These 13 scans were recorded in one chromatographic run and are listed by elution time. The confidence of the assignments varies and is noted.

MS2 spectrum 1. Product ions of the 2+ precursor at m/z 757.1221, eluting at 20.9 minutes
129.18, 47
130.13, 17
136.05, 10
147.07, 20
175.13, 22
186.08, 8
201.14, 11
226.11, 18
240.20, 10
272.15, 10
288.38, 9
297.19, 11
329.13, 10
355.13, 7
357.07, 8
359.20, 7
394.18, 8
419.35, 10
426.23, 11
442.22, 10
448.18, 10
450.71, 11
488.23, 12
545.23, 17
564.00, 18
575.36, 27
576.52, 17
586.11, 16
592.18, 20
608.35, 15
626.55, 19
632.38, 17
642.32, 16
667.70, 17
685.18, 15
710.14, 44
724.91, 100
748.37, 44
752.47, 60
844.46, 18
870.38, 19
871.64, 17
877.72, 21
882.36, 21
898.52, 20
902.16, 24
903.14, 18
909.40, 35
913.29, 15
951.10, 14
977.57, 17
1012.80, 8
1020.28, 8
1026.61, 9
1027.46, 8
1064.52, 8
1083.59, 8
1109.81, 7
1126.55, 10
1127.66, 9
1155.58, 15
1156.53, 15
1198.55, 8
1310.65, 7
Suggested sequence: not identified

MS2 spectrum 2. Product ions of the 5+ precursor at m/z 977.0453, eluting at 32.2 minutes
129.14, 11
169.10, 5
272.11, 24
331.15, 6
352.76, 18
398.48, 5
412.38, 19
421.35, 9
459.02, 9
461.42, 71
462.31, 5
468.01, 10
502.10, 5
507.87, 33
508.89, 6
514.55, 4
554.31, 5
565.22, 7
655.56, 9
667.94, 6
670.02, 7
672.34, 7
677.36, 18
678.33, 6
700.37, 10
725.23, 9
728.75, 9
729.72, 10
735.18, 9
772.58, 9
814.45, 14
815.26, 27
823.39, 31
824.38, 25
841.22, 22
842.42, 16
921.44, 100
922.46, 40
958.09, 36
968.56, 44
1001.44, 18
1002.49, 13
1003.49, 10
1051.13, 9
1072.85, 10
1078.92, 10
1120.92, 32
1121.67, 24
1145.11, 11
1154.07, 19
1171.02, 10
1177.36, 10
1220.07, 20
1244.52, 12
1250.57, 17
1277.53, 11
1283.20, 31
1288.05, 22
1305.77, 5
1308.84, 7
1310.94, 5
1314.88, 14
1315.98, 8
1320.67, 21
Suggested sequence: unidentified

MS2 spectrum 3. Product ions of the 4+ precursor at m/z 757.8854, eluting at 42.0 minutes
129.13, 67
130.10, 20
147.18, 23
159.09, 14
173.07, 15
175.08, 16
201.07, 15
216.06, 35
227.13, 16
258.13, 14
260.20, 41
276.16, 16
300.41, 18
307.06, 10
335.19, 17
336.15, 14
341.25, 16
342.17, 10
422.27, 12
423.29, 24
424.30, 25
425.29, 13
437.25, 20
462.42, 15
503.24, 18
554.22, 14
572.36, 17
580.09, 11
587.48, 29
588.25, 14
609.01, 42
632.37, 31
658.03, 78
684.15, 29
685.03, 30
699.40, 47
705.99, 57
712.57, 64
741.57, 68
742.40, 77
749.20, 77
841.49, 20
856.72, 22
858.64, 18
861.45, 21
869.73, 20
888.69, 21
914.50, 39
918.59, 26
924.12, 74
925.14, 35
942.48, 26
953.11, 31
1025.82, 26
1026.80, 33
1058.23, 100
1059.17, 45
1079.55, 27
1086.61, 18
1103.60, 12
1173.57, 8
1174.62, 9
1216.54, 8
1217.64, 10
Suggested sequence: no reliable match

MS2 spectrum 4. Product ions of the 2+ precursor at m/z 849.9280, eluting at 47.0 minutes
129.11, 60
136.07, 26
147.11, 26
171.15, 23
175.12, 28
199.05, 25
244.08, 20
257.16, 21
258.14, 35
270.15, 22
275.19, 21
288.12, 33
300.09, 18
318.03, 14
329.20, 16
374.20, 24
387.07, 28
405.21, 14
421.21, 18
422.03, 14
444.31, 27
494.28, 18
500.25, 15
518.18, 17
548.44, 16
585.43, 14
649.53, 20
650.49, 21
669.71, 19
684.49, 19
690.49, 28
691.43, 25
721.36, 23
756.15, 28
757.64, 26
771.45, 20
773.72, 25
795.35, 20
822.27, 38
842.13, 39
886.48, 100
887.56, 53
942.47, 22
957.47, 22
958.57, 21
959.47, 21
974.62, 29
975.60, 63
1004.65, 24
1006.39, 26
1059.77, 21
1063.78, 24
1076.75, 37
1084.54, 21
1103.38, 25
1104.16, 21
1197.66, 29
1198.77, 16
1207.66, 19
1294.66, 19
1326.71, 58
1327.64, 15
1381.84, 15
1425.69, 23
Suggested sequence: unknown

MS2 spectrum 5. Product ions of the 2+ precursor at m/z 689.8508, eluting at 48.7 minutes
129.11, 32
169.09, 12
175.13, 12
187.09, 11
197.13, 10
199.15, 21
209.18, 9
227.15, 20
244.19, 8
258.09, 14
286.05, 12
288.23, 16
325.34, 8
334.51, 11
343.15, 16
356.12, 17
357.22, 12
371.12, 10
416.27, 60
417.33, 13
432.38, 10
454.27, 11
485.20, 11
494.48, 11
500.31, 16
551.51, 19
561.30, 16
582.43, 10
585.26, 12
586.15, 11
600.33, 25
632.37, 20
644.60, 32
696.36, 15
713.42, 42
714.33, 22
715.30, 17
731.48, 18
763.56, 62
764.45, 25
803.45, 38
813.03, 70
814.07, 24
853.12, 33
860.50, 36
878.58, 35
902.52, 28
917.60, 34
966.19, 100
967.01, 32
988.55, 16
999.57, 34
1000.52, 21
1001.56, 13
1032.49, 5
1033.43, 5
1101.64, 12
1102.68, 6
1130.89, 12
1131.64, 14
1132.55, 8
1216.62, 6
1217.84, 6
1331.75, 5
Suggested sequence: unassigned

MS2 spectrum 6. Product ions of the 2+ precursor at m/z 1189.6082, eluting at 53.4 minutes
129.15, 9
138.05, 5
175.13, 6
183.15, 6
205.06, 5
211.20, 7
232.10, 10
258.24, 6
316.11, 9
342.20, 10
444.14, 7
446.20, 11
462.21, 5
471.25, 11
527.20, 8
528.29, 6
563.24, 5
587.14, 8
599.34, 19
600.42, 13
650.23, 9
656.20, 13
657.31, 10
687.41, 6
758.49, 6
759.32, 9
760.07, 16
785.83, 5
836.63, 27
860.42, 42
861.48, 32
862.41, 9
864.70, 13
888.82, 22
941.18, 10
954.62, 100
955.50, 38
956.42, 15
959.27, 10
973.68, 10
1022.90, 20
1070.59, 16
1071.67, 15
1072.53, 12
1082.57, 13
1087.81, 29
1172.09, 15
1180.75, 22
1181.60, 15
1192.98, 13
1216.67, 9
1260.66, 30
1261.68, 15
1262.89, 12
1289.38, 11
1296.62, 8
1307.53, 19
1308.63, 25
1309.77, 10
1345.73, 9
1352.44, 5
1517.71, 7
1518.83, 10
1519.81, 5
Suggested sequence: no reliable match

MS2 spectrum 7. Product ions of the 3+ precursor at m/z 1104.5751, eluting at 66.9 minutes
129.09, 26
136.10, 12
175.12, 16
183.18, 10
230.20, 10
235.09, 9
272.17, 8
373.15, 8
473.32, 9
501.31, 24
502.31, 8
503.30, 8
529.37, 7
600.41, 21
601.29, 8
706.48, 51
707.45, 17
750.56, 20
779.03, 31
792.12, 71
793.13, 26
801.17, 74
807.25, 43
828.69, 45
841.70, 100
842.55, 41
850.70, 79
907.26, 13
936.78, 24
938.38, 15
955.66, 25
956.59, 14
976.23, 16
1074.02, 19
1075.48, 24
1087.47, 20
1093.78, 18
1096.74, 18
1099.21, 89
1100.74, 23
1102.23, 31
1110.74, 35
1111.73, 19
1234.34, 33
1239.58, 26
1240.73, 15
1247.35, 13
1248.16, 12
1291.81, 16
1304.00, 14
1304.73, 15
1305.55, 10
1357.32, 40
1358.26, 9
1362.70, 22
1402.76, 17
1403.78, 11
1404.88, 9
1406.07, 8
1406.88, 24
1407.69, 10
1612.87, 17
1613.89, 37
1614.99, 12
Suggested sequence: unknown

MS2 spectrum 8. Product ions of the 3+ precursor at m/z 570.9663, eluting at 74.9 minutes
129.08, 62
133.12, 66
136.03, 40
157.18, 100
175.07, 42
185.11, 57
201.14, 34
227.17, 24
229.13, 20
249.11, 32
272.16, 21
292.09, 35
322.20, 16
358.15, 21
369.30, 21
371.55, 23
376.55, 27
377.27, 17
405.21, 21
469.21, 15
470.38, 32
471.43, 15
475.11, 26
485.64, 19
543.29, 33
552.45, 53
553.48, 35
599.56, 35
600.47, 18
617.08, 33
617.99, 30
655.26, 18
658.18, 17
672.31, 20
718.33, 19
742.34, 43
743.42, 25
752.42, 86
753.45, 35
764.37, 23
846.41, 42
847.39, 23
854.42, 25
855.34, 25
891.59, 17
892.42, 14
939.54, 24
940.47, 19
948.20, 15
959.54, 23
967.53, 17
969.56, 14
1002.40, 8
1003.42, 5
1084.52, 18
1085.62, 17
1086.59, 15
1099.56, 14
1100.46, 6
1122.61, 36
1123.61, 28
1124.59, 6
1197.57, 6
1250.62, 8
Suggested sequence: AIIYQYIEEIYHR
ID confidence: probable, 90%
Fragment matches: a2 at 157.18 | b6 at 752.42 | b2 at 185.11 | y6 at 846.41 | y1 at 175.07 | imm. Y at 136.03 | y8 at 1122.61 | b6 13C at 753.45 | y3 at 475.11 | y6 13C at 847.39 | y11++ at 764.37 | y7 at 959.54 | y9 at 1250.62

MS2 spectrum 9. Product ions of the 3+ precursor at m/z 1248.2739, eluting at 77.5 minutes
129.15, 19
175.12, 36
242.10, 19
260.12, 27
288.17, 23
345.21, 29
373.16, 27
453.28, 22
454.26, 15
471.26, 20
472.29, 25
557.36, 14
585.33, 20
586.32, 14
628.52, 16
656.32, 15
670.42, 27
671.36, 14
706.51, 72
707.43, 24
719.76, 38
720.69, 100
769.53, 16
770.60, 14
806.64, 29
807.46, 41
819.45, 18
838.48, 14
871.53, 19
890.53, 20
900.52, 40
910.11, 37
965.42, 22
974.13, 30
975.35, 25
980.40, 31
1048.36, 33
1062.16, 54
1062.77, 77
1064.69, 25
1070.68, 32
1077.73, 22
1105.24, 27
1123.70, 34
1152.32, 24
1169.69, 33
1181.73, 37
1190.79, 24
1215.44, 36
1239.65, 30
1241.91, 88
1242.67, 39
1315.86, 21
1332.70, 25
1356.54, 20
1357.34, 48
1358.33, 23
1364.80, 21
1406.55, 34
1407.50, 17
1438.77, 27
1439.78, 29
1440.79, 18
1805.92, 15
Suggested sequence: no peptide assigned

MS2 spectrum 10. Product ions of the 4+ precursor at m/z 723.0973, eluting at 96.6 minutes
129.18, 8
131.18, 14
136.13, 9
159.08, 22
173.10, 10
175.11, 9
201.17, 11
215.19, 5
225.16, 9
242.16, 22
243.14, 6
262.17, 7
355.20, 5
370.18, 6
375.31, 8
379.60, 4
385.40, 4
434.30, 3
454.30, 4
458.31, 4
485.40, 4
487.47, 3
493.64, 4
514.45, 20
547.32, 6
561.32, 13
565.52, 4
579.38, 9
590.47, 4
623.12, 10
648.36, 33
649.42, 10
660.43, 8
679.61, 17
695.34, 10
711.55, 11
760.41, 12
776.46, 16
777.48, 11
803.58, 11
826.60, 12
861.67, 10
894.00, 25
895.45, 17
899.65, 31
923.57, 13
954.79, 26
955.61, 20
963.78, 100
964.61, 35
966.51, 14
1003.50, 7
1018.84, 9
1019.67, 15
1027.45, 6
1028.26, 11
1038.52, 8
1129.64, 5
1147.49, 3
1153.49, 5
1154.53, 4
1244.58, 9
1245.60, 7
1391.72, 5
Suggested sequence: no peptide assigned

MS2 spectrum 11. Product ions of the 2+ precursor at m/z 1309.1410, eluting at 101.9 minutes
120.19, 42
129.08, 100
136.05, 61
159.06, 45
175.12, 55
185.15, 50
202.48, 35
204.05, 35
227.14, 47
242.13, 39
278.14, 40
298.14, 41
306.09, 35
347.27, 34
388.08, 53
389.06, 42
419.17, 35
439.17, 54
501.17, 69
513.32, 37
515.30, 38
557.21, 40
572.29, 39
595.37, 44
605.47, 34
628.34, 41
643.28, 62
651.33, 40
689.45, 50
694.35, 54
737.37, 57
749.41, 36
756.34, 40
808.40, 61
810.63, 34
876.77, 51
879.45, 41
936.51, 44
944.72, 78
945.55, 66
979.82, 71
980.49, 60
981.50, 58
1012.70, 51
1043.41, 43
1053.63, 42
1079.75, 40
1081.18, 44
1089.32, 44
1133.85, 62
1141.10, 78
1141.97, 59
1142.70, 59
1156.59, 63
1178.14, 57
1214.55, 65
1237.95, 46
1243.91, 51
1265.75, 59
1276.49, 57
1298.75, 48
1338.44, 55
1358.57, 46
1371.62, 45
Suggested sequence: unidentified

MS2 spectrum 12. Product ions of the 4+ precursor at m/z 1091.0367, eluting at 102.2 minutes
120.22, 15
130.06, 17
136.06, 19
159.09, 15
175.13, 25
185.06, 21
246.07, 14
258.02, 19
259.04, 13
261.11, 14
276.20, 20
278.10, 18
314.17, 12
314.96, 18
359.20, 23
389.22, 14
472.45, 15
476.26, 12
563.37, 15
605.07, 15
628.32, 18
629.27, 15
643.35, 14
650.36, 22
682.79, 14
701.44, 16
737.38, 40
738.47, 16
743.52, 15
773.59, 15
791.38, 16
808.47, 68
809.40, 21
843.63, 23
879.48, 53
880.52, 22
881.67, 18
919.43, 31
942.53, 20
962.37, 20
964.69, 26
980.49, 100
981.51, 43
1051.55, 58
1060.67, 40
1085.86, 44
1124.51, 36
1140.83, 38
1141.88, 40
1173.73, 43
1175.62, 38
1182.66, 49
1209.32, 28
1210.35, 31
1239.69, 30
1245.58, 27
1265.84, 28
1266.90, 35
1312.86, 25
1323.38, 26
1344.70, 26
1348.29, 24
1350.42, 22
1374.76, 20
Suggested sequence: unidentified

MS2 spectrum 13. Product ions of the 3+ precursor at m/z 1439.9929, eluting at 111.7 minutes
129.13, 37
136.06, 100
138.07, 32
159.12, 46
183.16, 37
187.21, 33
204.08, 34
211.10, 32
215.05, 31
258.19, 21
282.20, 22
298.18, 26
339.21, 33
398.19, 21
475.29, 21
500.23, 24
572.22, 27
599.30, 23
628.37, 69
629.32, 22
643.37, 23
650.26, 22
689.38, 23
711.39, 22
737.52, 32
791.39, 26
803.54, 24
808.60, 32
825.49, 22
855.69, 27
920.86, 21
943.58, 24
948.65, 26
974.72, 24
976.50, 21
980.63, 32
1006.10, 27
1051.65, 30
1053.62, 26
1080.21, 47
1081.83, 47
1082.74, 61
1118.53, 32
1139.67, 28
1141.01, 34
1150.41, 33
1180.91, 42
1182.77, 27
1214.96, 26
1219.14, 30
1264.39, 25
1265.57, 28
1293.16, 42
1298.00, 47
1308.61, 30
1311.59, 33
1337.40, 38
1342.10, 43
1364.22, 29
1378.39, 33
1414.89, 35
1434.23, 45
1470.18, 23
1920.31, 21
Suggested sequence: no peptide assigned

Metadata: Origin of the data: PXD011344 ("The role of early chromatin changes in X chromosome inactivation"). Derived from Mus musculus. Conditions of this sample: strain: TX1072 female embryonic stem cell line or derived clone; material: embryonic stem cell nuclear extract; extract: anti-FLAG immunoprecipitation, on-bead digest. Cleaved with trypsin. Run on Orbitrap Fusion, fragmented with HCD. Expect fragment mass errors of up to 0.5 m/z.